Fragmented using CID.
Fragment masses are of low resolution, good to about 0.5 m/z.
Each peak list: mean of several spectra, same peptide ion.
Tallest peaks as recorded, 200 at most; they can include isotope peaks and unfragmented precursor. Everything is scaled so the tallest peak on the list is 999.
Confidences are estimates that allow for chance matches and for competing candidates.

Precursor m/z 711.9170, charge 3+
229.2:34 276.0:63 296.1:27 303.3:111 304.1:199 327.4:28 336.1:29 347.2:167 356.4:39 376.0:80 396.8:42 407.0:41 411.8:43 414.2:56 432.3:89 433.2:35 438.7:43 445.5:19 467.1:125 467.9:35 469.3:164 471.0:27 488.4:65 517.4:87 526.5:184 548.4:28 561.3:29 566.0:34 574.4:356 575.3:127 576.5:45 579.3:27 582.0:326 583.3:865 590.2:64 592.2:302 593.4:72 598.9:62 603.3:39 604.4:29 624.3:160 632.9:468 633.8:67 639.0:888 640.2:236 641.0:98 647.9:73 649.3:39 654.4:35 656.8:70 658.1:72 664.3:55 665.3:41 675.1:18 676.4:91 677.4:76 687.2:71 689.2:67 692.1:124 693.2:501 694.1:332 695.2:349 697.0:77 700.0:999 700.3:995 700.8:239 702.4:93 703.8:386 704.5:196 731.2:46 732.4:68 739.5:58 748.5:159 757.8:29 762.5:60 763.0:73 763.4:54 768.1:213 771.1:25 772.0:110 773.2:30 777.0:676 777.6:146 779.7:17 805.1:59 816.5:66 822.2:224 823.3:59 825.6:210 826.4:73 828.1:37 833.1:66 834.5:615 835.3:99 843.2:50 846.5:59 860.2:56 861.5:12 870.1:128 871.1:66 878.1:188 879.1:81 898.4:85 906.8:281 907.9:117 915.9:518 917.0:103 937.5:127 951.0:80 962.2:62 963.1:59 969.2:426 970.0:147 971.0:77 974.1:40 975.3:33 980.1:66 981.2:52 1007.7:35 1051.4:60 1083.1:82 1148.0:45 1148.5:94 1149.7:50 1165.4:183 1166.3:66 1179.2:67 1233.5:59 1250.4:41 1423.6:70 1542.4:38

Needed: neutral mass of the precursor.
M = (m/z − 1.00728) × 3 = 2132.729 Da.

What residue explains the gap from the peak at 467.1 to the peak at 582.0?
The interval measures 114.9 and matches aspartate (D), residue mass 115.0.

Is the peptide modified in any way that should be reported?
Yes. Modification list: cyclised carbamidomethylation on C1, carbamidomethylation on C2, carbamidomethylation on C7 and carbamidomethylation on C14.

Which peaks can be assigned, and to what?
  592.2 y4
  693.2 y5
  347.2 y5++
  822.2 y6
  469.3 y7++
  1051.4 y8
  526.5 y8++
  1165.4 y9
  583.3 y9++
  632.9 y10++
  748.5 y12++
  777.0 y13++
  834.5 y14++
  915.9 y15++
  304.1 b2
  467.1 b3
  582.0 b4
  639.0 b5
  870.1 b7
  969.2 b8
  1083.1 b9
  1542.4 b13
  772.0 b13++
  703.8 y11-H2O++
  906.8 y15-H2O++
  692.1 b6-H2O
  276.0 a2
  823.3 y6 iso1
  871.1 b7 iso1
  1166.3 y9 iso1

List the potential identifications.
C[+39.9949]C[+57.0215]YDGAC[+57.0215]VNNDETC[+57.0215]EQR (very high)

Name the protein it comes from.
Complement C5 (C5, P01031), residues 698 to 714.

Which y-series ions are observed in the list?
y4, y5, y6, y7, y8, y9, y10, y12, y13, y14 and y15.

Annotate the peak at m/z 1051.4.
Ion y8 is the peak at m/z 1051.4: the last 8 residues (NDETCEQR), charge 1+.

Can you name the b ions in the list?
b2, b3, b4, b5, b7, b8, b9 and b13.